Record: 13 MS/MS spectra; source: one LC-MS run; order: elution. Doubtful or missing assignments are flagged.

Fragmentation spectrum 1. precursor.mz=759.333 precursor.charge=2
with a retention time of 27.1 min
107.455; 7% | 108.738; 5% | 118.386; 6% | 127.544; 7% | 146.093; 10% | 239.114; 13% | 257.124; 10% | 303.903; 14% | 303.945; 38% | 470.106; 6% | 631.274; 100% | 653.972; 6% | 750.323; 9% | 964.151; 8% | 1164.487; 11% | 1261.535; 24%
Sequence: QQPPSSAC[+57.0215]AAC[+57.0215]GQR, about even
Ion assignments:
m/z 1164.487: y11
m/z 1261.535: y12
m/z 631.274: y12^2
m/z 257.124: b2
m/z 239.114: b2-18
m/z 750.323: p-18^2

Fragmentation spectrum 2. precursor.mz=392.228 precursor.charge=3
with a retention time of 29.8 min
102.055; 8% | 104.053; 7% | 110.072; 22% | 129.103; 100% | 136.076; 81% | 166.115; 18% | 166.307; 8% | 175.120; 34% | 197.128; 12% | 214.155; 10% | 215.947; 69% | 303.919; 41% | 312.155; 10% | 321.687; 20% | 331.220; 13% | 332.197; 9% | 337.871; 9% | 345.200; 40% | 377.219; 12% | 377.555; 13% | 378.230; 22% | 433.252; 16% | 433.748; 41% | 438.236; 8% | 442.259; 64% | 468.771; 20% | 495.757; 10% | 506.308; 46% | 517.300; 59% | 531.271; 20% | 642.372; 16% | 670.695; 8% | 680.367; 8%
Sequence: YKQLPVDRR, almost certain
Modifications: none; Chemical formula: C52H87N17O14
Ion assignments:
m/z 175.120: y1
m/z 331.220: y2
m/z 166.115: y2^2
m/z 642.372: y5
m/z 321.687: y5^2
m/z 378.230: y6^2
m/z 442.259: y7^2
m/z 506.308: y8^2
m/z 433.252: y7-18^2
m/z 433.748: y7-17^2
m/z 197.128: PV internal
m/z 312.155: PVD internal
m/z 136.076: immonium Y

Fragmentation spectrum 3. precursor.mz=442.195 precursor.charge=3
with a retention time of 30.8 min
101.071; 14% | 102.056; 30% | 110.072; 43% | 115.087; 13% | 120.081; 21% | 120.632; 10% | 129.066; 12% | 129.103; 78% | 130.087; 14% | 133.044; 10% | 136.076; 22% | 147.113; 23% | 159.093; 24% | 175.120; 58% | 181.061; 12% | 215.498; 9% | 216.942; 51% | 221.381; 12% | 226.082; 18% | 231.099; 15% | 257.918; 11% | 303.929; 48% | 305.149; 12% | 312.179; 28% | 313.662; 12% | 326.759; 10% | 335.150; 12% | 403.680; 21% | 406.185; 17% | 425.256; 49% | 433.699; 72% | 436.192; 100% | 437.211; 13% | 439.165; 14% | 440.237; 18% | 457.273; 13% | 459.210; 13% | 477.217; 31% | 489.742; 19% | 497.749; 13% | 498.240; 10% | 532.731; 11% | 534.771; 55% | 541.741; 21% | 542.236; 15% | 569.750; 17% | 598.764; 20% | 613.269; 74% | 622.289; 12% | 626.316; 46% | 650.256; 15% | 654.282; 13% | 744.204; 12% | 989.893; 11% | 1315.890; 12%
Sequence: QNEFRDEAC[+57.0215]R, almost certain
Modifications: carbamidomethylation on C9; Chemical formula: C52H81N19O20S
Ion assignments:
m/z 175.120: y1
m/z 335.150: y2
m/z 406.185: y3
m/z 650.256: y5
m/z 403.680: y6^2
m/z 477.217: y7^2
m/z 541.741: y8^2
m/z 598.764: y9^2
m/z 532.731: y8-18^2
m/z 226.082: b2-17
m/z 101.071: a1
m/z 436.192: p-18^3
m/z 102.056: immonium E
m/z 120.081: immonium F
m/z 133.044: immonium C(cam)

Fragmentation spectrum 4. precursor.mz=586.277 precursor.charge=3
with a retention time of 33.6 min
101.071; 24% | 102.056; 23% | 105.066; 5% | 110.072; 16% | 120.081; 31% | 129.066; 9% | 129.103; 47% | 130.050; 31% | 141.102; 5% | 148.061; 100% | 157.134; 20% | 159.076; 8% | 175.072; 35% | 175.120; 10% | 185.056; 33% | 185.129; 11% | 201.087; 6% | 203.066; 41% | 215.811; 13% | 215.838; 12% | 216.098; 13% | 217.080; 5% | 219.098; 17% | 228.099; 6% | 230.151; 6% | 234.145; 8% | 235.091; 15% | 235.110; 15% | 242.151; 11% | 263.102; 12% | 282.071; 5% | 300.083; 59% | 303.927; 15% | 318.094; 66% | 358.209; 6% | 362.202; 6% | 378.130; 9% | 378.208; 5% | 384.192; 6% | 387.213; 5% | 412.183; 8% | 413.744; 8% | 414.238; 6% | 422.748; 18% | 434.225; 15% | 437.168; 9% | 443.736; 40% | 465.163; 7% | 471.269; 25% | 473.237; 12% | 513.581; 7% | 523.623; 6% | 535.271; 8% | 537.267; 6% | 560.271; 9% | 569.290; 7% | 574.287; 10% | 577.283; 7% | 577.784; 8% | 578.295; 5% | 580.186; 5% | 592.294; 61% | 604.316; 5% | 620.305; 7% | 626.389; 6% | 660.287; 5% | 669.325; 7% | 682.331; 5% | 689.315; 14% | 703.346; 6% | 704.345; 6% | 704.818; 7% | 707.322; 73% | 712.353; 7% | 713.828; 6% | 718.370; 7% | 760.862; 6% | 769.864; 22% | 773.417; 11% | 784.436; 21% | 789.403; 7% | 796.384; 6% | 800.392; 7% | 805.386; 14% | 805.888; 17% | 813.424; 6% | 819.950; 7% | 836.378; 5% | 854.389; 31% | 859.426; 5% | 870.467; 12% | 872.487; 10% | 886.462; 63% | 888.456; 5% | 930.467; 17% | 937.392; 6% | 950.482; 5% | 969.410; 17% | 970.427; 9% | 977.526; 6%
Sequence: ALQHSYLHKEESDAE, almost certain
Modifications: none; Chemical formula: C75H113N21O28
Ion assignments:
m/z 148.061: y1
m/z 219.098: y2
m/z 185.129: b2
m/z 813.424: b7
m/z 950.482: b8
m/z 604.316: b10^2
m/z 712.353: b12^2
m/z 769.864: b13^2
m/z 805.386: b14^2
m/z 130.050: y1-18
m/z 201.087: y2-18
m/z 682.331: b6-18
m/z 703.346: b12-18^2
m/z 760.862: b13-18^2
m/z 157.134: a2
m/z 101.071: immonium Q
m/z 102.056: immonium E
m/z 110.072: immonium H
m/z 805.888: b14^2 iso1

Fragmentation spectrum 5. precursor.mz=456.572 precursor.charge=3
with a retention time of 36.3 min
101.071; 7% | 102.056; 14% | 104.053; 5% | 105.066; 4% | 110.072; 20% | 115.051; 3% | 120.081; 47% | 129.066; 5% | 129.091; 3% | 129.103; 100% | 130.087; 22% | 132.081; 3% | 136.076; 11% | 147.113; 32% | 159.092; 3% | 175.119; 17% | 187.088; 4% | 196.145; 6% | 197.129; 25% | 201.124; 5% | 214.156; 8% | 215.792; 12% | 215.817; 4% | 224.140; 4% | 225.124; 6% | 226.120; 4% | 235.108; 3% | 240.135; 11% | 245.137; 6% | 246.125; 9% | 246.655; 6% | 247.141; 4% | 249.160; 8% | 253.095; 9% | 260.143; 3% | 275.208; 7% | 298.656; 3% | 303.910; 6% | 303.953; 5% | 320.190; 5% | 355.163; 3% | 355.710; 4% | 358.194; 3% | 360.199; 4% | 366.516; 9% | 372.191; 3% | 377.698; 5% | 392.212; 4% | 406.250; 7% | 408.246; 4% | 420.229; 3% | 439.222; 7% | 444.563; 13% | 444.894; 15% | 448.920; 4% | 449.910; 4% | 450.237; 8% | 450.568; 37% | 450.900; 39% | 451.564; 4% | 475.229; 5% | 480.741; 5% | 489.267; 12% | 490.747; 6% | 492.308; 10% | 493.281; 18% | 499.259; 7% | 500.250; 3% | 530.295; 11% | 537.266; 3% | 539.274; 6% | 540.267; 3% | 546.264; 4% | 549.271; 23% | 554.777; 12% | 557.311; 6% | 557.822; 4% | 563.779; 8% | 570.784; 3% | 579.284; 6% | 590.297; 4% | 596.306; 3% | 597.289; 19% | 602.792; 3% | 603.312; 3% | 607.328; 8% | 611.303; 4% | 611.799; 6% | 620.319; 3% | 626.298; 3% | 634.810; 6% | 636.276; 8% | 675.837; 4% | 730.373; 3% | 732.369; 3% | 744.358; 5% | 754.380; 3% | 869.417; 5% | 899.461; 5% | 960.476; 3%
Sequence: QLEKDFNSMKK, almost certain
Modifications: none; Chemical formula: C59H98N16O19S
Ion assignments:
m/z 147.113: y1
m/z 275.208: y2
m/z 406.250: y3
m/z 493.281: y4
m/z 247.141: y4^2
m/z 607.328: y5
m/z 754.380: y6
m/z 377.698: y6^2
m/z 869.417: y7
m/z 499.259: y8^2
m/z 563.779: y9^2
m/z 620.319: y10^2
m/z 611.303: b10^2
m/z 129.103: y1-18
m/z 130.087: y1-17
m/z 590.297: y5-17
m/z 490.747: y8-17^2
m/z 554.777: y9-18^2
m/z 611.799: y10-17^2
m/z 224.140: b2-18
m/z 225.124: b2-17
m/z 596.306: b5-18
m/z 597.289: b5-17
m/z 298.656: b5-18^2
m/z 744.358: b6-17
m/z 372.191: b6-18^2
m/z 602.792: b10-17^2
m/z 101.071: a1
m/z 214.156: a2
m/z 450.568: p-18^3
m/z 450.900: p-17^3
m/z 102.056: immonium E
m/z 104.053: immonium M
m/z 120.081: immonium F

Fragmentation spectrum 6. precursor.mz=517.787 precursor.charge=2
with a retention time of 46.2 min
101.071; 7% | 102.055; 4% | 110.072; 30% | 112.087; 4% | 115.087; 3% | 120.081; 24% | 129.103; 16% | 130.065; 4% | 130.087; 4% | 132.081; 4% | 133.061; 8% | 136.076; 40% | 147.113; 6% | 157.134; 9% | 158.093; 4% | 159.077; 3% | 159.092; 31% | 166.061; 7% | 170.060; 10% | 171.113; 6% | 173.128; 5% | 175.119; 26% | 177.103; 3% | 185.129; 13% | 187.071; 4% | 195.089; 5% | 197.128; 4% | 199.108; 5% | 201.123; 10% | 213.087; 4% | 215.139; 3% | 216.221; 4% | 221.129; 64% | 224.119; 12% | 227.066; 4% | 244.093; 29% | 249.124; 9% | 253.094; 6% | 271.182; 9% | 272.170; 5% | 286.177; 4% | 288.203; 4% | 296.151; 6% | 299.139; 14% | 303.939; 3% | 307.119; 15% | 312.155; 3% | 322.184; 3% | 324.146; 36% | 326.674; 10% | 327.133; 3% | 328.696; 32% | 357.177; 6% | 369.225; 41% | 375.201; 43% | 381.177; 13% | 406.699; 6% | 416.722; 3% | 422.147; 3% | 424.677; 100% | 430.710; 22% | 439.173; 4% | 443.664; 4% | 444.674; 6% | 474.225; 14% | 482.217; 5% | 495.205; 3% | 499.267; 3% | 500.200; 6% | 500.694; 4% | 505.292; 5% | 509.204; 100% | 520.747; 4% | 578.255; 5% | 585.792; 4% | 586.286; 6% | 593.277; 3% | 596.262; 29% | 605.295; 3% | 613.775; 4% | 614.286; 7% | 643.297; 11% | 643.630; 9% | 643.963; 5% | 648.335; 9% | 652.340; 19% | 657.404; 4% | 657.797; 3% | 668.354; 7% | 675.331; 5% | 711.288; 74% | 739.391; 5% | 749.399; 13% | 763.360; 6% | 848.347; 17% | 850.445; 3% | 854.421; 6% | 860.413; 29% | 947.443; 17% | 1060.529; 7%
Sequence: ALTPPADPPR, almost certain
Modifications: none; Chemical formula: C46H75N13O14
Ion assignments:
m/z 175.119: y1
m/z 272.170: y2
m/z 369.225: y3
m/z 652.340: y6
m/z 326.674: y6^2
m/z 749.399: y7
m/z 375.201: y7^2
m/z 850.445: y8
m/z 185.129: b2
m/z 286.177: b3
m/z 158.093: y1-17
m/z 416.722: y8-18^2
m/z 648.335: b7-18
m/z 157.134: a2
m/z 112.087: immonium R-17

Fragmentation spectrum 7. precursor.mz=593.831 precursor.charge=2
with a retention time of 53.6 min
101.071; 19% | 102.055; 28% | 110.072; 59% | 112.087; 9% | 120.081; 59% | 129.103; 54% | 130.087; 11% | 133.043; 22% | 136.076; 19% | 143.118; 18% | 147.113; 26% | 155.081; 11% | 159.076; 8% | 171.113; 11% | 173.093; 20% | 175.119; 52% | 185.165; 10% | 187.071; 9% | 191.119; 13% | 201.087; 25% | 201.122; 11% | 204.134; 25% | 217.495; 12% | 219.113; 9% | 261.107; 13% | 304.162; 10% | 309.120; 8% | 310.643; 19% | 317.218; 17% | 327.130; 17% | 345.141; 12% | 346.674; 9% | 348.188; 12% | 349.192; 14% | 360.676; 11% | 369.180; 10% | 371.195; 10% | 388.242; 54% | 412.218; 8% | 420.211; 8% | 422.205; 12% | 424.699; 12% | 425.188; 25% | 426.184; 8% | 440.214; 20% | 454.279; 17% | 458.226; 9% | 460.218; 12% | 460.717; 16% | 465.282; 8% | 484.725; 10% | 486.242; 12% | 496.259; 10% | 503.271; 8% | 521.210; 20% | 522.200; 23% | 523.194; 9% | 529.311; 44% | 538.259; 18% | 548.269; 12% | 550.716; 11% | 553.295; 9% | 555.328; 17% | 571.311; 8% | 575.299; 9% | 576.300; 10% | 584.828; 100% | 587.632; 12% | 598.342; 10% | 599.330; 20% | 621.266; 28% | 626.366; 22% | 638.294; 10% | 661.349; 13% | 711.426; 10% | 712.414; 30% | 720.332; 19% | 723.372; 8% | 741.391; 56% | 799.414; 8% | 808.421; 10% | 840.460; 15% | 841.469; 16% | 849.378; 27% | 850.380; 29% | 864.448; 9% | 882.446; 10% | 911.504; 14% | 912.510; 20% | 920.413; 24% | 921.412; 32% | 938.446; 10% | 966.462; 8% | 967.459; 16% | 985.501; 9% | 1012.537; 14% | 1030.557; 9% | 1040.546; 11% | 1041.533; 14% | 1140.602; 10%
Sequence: EGASILLDGRR, almost certain
Modifications: none; Chemical formula: C49H87N17O17
Ion assignments:
m/z 175.119: y1
m/z 388.242: y3
m/z 503.271: y4
m/z 465.282: y8^2
m/z 529.311: y10^2
m/z 187.071: b2
m/z 345.141: b4
m/z 458.226: b5
m/z 571.311: b6
m/z 799.414: b8
m/z 1012.537: b10
m/z 486.242: y4-17
m/z 598.342: y5-18
m/z 599.330: y5-17
m/z 711.426: y6-18
m/z 712.414: y6-17
m/z 327.130: b4-18
m/z 440.214: b5-18
m/z 553.295: b6-18
m/z 102.055: a1
m/z 159.076: a2
m/z 584.828: p-18^2
m/z 112.087: immonium R-17
Likely co-fragmented peptide: QDGTHVVEAVDATHIGK [z=3] - y1 147.113, y2 204.134, y3 317.218, y4 454.279, y5 555.328, y6 626.366, b6 638.294, y7 741.391, y8 840.460, y10 1040.546

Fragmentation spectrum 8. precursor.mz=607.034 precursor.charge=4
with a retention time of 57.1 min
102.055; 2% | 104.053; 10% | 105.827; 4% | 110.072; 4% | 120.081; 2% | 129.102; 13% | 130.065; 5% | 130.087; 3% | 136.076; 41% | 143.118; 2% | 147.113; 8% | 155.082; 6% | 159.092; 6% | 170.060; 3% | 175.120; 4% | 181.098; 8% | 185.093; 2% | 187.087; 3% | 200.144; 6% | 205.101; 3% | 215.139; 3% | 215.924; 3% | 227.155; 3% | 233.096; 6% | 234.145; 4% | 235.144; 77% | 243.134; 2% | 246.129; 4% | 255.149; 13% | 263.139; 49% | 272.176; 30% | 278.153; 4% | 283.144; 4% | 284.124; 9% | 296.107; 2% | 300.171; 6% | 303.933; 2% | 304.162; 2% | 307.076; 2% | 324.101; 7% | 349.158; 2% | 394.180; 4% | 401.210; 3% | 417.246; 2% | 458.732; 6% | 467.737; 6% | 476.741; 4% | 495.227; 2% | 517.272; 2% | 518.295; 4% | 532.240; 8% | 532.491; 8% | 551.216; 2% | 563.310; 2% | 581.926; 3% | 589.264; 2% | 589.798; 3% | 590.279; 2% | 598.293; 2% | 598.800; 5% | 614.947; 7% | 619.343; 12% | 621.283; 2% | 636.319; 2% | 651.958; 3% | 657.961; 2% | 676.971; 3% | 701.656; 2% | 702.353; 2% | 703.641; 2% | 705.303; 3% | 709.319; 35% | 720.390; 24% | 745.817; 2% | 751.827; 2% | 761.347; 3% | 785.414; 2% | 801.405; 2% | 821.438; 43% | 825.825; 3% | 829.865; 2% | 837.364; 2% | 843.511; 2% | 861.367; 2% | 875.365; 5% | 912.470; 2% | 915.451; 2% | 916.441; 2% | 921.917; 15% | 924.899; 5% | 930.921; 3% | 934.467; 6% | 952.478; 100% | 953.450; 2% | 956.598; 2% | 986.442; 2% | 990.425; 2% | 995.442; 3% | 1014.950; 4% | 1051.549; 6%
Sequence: WLPGEPSHENNRQEDC[+57.0215]VVMK, highly likely
Modifications: carbamidomethylation on C16; Chemical formula: C102H157N31O34S2
Ion assignments:
m/z 147.113: y1
m/z 278.153: y2
m/z 636.319: y5
m/z 761.347: y12^2
m/z 921.917: y15^2
m/z 614.947: y15^3
m/z 986.442: y16^2
m/z 657.961: y16^3
m/z 1014.950: y17^2
m/z 676.971: y17^3
m/z 709.319: y18^3
m/z 532.240: y18^4
m/z 300.171: b2
m/z 129.102: y1-18
m/z 130.087: y1-17
m/z 272.176: a2
m/z 102.055: immonium E
m/z 104.053: immonium M
m/z 110.072: immonium H
m/z 159.092: immonium W
m/z 532.491: y18^4 iso1
Likely co-fragmented peptide: YVMTTTTLER [z=2] - y1 175.120, b2 263.139, y2 304.162, b3 394.180, y3 417.246, b4 495.227, y4 518.295, y5 619.343, y6 720.390, y7 821.438, y8 952.478, y9 1051.549

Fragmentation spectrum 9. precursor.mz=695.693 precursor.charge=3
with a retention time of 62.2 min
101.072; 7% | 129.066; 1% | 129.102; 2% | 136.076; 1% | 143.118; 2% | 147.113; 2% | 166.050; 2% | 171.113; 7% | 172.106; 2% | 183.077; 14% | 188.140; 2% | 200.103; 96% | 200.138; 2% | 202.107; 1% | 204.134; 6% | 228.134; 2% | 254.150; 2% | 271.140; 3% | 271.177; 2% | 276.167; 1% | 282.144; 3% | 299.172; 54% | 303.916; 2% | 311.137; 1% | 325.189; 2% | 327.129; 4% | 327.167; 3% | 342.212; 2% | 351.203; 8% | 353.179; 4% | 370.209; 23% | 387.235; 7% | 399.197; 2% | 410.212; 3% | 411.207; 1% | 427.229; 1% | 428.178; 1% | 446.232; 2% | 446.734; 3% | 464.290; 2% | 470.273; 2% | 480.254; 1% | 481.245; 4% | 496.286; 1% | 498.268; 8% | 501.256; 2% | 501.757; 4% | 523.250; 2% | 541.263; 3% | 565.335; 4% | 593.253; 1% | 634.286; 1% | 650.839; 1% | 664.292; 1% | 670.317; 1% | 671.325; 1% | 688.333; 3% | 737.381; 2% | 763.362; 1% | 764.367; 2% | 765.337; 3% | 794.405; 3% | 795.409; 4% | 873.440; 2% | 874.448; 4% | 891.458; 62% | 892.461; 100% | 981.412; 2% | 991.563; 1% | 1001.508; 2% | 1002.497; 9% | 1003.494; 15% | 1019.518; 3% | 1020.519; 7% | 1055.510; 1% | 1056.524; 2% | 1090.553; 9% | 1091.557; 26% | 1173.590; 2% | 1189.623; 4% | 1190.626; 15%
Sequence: APAIRPGGTLGLSETADSDTR, highly likely
Modifications: none; Chemical formula: C86H145N27O33
Ion assignments:
m/z 276.167: y2
m/z 593.253: y5
m/z 664.292: y6
m/z 765.337: y7
m/z 981.412: y9
m/z 991.563: b11
m/z 496.286: b11^2
m/z 795.409: b17-18^2
Likely co-fragmented peptide: AQVAQPGGDTIFGK [z=2] - y1 147.113, b2 200.103, y2 204.134, b3 299.172, y3 351.203, b4 370.209, y4 464.290, b5 498.268, y5 565.335, y7 737.381, y8 794.405, y9 891.458, y10 1019.518, y11 1090.553, y12 1189.623

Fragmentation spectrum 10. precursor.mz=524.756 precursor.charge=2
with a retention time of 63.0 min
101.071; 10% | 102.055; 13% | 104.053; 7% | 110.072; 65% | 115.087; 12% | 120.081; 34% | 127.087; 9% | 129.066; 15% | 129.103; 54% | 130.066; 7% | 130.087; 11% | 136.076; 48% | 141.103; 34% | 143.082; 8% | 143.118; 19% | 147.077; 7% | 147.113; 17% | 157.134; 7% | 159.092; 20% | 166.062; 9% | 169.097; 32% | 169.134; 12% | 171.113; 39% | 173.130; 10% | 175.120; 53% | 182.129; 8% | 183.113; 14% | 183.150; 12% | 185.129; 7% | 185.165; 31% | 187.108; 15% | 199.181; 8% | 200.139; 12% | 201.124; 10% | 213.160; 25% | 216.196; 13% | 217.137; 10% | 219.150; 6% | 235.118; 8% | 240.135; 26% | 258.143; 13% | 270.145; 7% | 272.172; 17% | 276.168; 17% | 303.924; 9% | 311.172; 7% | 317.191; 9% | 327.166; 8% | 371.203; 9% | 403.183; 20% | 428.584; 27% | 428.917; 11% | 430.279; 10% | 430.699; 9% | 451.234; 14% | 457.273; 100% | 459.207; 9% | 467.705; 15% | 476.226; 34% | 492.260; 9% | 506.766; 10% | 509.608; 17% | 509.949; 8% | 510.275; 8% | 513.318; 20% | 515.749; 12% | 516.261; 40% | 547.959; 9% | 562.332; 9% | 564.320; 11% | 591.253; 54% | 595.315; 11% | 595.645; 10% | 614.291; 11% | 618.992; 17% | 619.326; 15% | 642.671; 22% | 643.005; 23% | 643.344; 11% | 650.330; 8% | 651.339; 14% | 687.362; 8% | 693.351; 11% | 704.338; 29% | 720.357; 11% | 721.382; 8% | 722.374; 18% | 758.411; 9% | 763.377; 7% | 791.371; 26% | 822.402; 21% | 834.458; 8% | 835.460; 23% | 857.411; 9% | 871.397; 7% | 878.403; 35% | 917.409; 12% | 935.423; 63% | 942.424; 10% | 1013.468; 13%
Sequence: LGSSLDWDR, almost certain
Modifications: none; Chemical formula: C45H69N13O16
Ion assignments:
m/z 175.120: y1
m/z 476.226: y3
m/z 591.253: y4
m/z 704.338: y5
m/z 791.371: y6
m/z 878.403: y7
m/z 935.423: y8
m/z 171.113: b2
m/z 258.143: b3
m/z 430.699: y7-18^2
m/z 917.409: y8-18
m/z 240.135: b3-18
m/z 327.166: b4-18
m/z 143.118: a2
m/z 515.749: p-18^2
m/z 403.183: SSLD internal
m/z 159.092: immonium W

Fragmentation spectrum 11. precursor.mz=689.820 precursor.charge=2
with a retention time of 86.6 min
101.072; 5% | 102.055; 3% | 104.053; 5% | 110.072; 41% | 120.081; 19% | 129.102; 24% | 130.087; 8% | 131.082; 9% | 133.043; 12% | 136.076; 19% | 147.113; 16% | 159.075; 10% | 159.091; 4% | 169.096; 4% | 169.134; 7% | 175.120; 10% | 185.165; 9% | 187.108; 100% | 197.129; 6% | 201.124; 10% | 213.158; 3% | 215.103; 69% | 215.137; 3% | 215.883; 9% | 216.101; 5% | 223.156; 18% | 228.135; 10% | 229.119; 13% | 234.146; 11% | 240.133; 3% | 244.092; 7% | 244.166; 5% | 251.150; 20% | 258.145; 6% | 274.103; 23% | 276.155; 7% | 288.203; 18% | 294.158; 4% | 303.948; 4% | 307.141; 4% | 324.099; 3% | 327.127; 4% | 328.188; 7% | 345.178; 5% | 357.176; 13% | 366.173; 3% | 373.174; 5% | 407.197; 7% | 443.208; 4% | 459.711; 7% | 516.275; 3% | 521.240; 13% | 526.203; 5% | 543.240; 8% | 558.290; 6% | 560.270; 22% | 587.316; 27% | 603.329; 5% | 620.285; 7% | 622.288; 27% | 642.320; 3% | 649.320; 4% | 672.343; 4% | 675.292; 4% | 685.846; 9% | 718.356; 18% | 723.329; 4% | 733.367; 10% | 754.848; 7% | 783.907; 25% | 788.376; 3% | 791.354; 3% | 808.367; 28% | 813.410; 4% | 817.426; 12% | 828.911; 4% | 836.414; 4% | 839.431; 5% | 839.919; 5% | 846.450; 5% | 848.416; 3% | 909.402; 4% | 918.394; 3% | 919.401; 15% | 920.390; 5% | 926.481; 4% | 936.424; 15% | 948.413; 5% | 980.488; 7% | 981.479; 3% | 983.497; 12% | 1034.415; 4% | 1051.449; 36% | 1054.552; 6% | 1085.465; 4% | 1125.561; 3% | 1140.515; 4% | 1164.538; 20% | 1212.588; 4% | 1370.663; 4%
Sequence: DVLDQWTNMEK, almost certain
Modifications: none; Chemical formula: C59H91N15O21S
Ion assignments:
m/z 147.113: y1
m/z 276.155: y2
m/z 407.197: y3
m/z 521.240: y4
m/z 622.288: y5
m/z 808.367: y6
m/z 936.424: y7
m/z 1051.449: y8
m/z 1164.538: y9
m/z 215.103: b2
m/z 328.188: b3
m/z 129.102: y1-18
m/z 130.087: y1-17
m/z 258.145: y2-18
m/z 919.401: y7-17
m/z 459.711: y7-18^2
m/z 1085.465: b9-18
m/z 187.108: a2
m/z 357.176: LDQ internal
m/z 101.072: immonium Q
m/z 102.055: immonium E
m/z 104.053: immonium M
m/z 159.091: immonium W

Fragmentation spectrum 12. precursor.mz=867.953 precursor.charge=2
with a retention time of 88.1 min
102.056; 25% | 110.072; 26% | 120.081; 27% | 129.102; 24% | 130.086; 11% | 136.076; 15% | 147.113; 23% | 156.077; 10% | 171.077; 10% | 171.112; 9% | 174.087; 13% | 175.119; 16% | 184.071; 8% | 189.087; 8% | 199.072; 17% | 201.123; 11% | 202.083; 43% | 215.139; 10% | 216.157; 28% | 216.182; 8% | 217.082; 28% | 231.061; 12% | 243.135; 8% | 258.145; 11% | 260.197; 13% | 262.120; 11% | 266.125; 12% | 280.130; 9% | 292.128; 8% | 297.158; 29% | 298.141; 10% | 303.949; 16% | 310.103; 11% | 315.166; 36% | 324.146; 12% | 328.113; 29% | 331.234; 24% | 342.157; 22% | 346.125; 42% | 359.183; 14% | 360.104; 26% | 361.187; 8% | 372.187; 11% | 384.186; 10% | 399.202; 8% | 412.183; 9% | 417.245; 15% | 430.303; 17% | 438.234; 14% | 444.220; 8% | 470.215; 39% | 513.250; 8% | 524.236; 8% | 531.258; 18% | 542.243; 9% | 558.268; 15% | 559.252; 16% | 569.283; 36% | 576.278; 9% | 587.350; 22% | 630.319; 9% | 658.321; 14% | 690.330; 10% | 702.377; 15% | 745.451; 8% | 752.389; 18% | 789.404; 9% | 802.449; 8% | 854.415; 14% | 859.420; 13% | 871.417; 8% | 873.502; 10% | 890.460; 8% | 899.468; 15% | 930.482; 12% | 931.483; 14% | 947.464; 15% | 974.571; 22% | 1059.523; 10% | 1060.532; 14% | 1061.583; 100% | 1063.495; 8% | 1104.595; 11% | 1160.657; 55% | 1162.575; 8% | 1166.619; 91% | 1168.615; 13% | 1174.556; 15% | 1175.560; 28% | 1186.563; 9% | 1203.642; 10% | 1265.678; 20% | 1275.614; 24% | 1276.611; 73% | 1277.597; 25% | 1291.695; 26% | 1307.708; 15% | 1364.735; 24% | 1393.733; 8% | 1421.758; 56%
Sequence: GFHQVPFASTVFIER, highly likely
Modifications: none; Chemical formula: C82H119N21O21
Ion assignments:
m/z 175.119: y1
m/z 417.245: y3
m/z 1166.619: y10
m/z 1265.678: y11
m/z 1393.733: y12
m/z 342.157: b3
m/z 470.215: b4
m/z 569.283: b5
m/z 324.146: b3-18
m/z 102.056: immonium E
m/z 110.072: immonium H
m/z 120.081: immonium F

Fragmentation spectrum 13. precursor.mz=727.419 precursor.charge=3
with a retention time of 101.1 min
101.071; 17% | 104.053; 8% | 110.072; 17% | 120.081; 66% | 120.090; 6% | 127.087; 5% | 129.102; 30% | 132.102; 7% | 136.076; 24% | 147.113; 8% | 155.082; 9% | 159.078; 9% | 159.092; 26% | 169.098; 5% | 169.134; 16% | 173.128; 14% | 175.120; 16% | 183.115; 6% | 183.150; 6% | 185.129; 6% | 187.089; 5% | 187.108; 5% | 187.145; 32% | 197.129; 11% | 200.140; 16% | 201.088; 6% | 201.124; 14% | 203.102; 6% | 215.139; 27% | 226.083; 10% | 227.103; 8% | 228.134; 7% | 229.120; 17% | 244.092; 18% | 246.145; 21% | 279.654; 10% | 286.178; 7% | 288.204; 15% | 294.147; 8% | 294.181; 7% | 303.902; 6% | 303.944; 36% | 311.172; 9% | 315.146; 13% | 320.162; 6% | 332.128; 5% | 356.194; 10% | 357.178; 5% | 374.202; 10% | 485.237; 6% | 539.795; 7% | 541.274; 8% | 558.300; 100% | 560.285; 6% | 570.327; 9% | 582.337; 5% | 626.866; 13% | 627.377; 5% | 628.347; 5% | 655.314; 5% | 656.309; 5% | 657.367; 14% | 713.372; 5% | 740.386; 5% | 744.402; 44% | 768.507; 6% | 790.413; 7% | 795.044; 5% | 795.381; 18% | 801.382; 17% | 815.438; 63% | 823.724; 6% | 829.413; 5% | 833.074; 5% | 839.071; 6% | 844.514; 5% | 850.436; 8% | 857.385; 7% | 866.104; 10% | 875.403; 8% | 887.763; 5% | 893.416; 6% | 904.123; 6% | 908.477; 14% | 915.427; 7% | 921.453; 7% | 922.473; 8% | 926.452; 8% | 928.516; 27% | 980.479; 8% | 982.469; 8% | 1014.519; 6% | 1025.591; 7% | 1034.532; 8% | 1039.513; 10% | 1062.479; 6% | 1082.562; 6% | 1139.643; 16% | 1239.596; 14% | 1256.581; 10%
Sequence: AKITVAALDAANLLASVPASQR, highly likely
Modifications: none; Chemical formula: C95H166N28O30
Ion assignments:
m/z 175.120: y1
m/z 558.300: y5
m/z 279.654: y5^2
m/z 657.367: y6
m/z 744.402: y7
m/z 815.438: y8
m/z 928.516: y9
m/z 200.140: b2
m/z 768.507: b8
m/z 1025.591: b11
m/z 1139.643: b12
m/z 570.327: b12^2
m/z 626.866: b13^2
m/z 541.274: y5-17
m/z 183.115: b2-17
m/z 101.071: immonium Q

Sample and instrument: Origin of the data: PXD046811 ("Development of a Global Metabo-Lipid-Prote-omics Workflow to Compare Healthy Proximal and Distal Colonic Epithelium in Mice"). The sample under study is from Mus musculus. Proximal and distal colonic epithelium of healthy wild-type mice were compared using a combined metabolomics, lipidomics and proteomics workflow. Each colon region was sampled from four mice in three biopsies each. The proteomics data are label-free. Experimental condition: genotype: wild type; health: healthy. The digesting enzyme was trypsin. The spectra come from Q Exactive HF-X, and fragmentation was by HCD.